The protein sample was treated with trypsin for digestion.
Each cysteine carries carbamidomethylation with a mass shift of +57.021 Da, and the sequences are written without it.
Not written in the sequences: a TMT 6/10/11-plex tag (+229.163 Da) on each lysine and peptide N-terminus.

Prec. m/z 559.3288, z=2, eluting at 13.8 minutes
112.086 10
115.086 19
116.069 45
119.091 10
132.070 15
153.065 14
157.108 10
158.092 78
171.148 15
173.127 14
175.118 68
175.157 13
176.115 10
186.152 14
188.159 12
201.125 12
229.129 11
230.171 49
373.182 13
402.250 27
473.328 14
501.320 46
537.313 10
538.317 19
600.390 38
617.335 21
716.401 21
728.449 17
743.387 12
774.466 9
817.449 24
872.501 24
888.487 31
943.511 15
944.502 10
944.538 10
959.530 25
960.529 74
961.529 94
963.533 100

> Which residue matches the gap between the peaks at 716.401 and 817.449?
The residue mass of threonine (T) is 101.048, which matches the gap of 101.048.

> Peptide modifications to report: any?
The answer is no.

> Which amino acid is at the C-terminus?
Arginine, i.e. R.

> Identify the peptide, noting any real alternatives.
ATVVQSGAR
Posterior probability: 0.99

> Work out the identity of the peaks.
175.118 [y1], 617.335 [y6], 716.401 [y7], 817.449 [y8], 402.250 [b2], 501.320 [b3], 600.390 [b4], 728.449 [b5], 872.501 [b7], 157.108 [y1-H2O], 158.092 [y1-NH3], 229.129 [y2-NH3], 373.182 [y4-NH3], 473.328 [a3], 112.086 [imm R-NH3], 230.171 [cleaved tag]

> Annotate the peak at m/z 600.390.
m/z 600.390 is b4: the first 4 residues (ATVV), charge 1+.

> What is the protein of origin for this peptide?
TPR_REGION domain-containing protein (HaLaN_27576, A0A6A0A996, Haematococcus lacustris), residues 119 to 127.